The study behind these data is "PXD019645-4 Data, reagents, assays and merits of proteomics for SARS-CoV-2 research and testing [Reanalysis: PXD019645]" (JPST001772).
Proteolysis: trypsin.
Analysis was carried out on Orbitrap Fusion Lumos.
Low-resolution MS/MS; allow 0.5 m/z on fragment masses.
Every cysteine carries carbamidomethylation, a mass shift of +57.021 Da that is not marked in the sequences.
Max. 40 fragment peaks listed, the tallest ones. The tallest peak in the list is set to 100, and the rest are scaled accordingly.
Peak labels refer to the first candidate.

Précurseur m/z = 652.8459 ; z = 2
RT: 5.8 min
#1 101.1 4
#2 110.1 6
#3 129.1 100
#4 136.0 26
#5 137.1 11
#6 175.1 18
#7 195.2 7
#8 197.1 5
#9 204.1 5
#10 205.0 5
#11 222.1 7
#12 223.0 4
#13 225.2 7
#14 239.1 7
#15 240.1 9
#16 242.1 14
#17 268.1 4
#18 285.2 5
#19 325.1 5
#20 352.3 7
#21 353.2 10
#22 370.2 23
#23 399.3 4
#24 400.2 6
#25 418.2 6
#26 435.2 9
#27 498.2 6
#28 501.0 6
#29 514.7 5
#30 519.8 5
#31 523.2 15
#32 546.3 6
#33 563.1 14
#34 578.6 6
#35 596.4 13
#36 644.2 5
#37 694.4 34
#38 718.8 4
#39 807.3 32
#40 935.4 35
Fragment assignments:
- y1 +R, 175.1
- y3 +ME, 435.2
- y4 +Q, 563.1
- y5 +M, 694.4
- y6 +L, 807.3
- y7 +Q, 935.4
- y9²⁺ +KQ, 596.4
- b2 +LK, 242.1
- b3 +Q, 370.2
- b4 +Q, 498.2
- y3-NH3, 418.2
- y8-H2O²⁺, 523.2
- b2-NH3, 225.2
- b3-H2O, 352.3
- b3-NH3, 353.2
Suggested sequence: LKQQLMQMER (0.99)
Chemical formula: C54H97N17O16S2
Calculated monoisotopic mass: 1303.6741 Da
Precursor error: +2.4 ppm
Backbone bonds with an ion: 8 of 9
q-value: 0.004